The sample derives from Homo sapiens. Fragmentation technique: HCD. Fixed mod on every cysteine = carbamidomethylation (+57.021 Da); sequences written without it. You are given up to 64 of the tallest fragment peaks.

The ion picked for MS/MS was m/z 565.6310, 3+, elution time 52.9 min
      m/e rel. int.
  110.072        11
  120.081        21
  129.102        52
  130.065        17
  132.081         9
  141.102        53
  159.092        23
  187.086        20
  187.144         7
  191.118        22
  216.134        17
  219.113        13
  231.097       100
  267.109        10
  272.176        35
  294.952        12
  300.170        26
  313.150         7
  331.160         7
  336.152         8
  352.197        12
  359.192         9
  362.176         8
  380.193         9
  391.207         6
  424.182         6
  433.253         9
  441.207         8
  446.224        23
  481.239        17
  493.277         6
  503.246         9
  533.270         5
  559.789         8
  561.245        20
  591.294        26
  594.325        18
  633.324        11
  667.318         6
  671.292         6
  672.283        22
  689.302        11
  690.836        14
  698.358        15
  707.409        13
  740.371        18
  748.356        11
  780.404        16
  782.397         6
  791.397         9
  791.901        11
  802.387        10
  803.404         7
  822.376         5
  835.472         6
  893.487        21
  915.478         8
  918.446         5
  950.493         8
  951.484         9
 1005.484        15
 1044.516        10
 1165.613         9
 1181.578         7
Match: LWTIHELLQDSKPD, firm
Mods: none | Theoretical neutral mass: 1693.8675 Da | Matched intensity: 53% | Cleavages seen: 10 of 13 | Protein: Coiled-coil domain-containing protein 107 (CCDC107, Q8WV48) | Taxon: Homo sapiens | Stretches of unproven order: T3-I4, L8-Q9, P13-D14
Labelled peaks: {"y2+": 231.097, "y3+": 359.192, "y4+": 446.224, "y5+": 561.245, "y7+": 802.387, "y8+": 915.478, "y9+": 1044.516, "y10+": 1181.578, "y10++": 591.294, "y12++": 698.358, "y13++": 791.397, "b2+": 300.170, "b6+": 780.404, "b7+": 893.487, "y6-H2O+": 671.292, "y6-NH3+": 672.283, "y6-H2O++": 336.152, "y13-H2O++": 782.397, "a2+": 272.176, "int. SK": 216.134, "int. HE": 267.109, "int. DSK-H2O": 313.150, "int. DSK": 331.160, "int. TIH": 352.197, "int. IHE": 380.193, "int. TIHE": 481.239, "int. IHEL": 493.277, "imm(H)": 110.072, "imm(W)": 159.092, "y13++ iso1": 791.901}